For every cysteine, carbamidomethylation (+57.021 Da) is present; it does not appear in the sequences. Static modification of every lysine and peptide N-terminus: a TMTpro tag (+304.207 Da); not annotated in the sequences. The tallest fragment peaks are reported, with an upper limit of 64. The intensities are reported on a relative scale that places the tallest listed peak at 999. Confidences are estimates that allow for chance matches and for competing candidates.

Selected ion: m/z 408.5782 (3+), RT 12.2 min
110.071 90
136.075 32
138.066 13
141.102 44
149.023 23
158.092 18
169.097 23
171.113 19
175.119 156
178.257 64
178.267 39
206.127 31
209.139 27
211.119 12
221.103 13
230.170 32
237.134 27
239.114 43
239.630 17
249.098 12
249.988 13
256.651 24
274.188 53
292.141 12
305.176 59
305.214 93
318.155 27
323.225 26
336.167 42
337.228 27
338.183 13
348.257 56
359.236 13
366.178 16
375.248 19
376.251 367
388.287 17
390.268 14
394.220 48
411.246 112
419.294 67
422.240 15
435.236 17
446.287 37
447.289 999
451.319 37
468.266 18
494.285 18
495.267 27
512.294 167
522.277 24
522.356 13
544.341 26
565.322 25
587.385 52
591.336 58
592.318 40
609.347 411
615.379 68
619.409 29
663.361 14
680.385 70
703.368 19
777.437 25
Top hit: AAPAPTHVR, 99%
Precursor error: +1.7 ppm
Backbone bonds with an ion: 8 of 8
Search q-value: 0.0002
Source protein: Neurosecretory protein VGF (Vgf, Q0VGU4)
Residues: 500-508
Protein's organism: Mus musculus
Precursor neutral mass: 1222.713 Da
Marked peaks: 447.289 = b2 | 609.347 = y5 | 376.251 = b1 | 512.294 = y4 | 175.119 = y1 | 411.246 = y3 | 305.214 = whole tag | 110.071 = Imm-H | 680.385 = y6 | 615.379 = b4 | 419.294 = a2 | 305.176 = y5++ | 591.336 = y5-H2O | 348.257 = a1 | 274.188 = y2 | 587.385 = a4 | 394.220 = y3-NH3 | 141.102 = int AP-CO | 239.114 = int TH | 336.167 = int PTH | 592.318 = y5-NH3 | 206.127 = y3++ | 318.155 = int PTH-H2O | 237.134 = int HV | 495.267 = y4-NH3 | 209.139 = int HV-CO | 544.341 = b3 | 777.437 = y7 | 256.651 = y4++ | 169.097 = int AP | 158.092 = y1-NH3 | 494.285 = y4-H2O | 435.236 = int PTHV | 663.361 = y6-NH3 | 221.103 = int TH-H2O | 338.183 = int THV | 211.119 = int TH-CO

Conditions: The sample was obtained from Mus musculus. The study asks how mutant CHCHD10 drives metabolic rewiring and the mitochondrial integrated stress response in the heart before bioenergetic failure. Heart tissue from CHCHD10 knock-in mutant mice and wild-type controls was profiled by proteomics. Experimental condition: material: heart. Proteins were subjected to digestion with trypsin. MS instrument: Orbitrap Fusion Lumos | fragmentation: HCD.